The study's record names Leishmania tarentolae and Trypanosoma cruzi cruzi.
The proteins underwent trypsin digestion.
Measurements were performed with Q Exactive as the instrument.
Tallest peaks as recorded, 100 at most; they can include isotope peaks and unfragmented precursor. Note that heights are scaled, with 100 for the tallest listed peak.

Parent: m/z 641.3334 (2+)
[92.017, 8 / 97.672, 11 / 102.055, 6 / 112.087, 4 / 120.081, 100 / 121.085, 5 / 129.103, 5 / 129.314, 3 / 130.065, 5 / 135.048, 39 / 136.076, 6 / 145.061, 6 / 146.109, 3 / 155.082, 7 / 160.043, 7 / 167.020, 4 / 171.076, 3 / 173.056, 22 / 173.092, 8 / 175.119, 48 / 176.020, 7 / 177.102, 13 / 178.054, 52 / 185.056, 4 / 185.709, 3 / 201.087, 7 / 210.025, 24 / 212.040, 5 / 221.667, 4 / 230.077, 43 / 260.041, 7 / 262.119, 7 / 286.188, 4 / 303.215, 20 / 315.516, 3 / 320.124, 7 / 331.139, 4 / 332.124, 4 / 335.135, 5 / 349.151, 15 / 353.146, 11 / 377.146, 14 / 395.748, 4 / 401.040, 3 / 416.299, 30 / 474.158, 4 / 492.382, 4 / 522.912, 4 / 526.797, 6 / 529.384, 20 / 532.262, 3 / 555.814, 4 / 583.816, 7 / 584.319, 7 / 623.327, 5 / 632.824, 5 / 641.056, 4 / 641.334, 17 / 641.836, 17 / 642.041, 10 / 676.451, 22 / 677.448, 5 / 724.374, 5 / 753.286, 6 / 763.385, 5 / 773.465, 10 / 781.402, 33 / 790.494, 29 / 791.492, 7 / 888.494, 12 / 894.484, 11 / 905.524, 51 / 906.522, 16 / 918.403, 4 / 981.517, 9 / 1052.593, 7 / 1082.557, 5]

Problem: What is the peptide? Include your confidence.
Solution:
#1 DGGFDNFILKR (prob. 0.99)

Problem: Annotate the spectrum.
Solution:
immonium R-NH3 112.087
immonium F 120.081
immonium F isotope 121.085
a2 145.061
b2 173.056
y1 175.119
b3 230.077
NF internal 262.119
y2-NH3 286.188
y2 303.215
GFD internal 320.124
a4 349.151
b4 377.146
y6^2+ 395.748
y3 416.299
b5-H2O 474.158
y8^2+ 526.797
y4 529.384
y10^2+ 583.816
y10^2+ isotope 584.319
p-NH3^2+ 632.824
p^2+ 641.334
p^2+ isotope 641.836
y5 676.451
b7 753.286
y6-NH3 773.465
y6 790.494
y6 isotope 791.492
y7-NH3 888.494
y7 905.524
y7 isotope 906.522
y8 1052.593